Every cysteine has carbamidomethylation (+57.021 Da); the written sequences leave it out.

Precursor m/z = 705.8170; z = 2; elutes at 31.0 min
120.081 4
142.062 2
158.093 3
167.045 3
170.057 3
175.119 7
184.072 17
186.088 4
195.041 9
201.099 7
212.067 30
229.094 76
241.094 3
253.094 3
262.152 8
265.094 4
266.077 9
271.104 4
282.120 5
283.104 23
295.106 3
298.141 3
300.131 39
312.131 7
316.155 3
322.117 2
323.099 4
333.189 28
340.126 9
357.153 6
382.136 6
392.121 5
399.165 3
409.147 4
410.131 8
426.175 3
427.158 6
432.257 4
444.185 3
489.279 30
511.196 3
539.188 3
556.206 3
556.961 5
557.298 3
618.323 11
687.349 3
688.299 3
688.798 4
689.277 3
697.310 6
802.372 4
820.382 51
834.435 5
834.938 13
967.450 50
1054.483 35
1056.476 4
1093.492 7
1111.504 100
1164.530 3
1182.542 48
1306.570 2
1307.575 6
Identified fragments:
- 175.119: y1
- 262.152: y2
- 333.189: y3
- 432.257: y4
- 489.279: y5
- 618.323: y6
- 820.382: y8
- 967.450: y9
- 1054.483: y10
- 1111.504: y11
- 1182.542: y12
- 229.094: b2
- 300.131: b3
- 357.153: b4
- 444.185: b5
- 158.093: y1-NH3
- 687.349: y7-H2O
- 802.372: y8-H2O
- 1093.492: y11-H2O
- 1164.530: y12-H2O
- 212.067: b2-NH3
- 282.120: b3-H2O
- 283.104: b3-NH3
- 340.126: b4-NH3
- 426.175: b5-H2O
- 427.158: b5-NH3
- 201.099: a2
- 697.310: precursor-NH3++
- 186.088: int NA
- 120.081: imm(F)
Potential peptides:
#1 NNAGSFDSEGVASR	99%
Modifications: none
Calculated monoisotopic mass: 1409.6171 Da
Precursor error: +1.6 ppm
Intensity explained: 79%
Bonds covered: 11 of 13
Source protein: Protein cordon-bleu (COBL, O75128)
Protein's organism: Homo sapiens
Precursor neutral mass: 1409.619 Da
Residues the ladder does not order: D7-S8

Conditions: The sample was sourced from Homo sapiens. Fragmentation was carried out by HCD.